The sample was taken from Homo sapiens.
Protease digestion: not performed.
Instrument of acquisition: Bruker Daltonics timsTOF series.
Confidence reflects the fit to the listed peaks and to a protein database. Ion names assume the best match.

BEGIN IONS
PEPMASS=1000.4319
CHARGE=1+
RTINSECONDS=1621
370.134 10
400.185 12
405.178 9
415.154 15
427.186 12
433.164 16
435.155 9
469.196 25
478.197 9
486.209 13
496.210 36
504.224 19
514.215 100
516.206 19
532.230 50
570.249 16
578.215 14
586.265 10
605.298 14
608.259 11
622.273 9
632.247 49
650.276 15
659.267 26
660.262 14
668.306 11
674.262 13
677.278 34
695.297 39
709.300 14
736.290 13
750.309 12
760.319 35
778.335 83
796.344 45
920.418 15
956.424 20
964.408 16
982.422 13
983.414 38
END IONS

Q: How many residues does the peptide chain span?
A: Residue count: 9.

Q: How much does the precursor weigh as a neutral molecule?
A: 999.425 Da, obtained as 1 × (m/z − 1.00728).

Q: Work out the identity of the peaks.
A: y3 +YTW 469.196 | b5 433.164 | b6 +V 532.230 | b7 +Y 695.297 | b8 +T 796.344 | b5-H2O 415.154 | b6-H2O 514.215 | b7-H2O 677.278 | b8-H2O 778.335 | parent-H2O 982.422 | parent-NH3 983.414

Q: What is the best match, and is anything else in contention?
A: SSNGSVYTW (0.99)

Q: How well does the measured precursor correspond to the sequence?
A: Calculated m/z 1000.4371 implies an error of -5.1 ppm.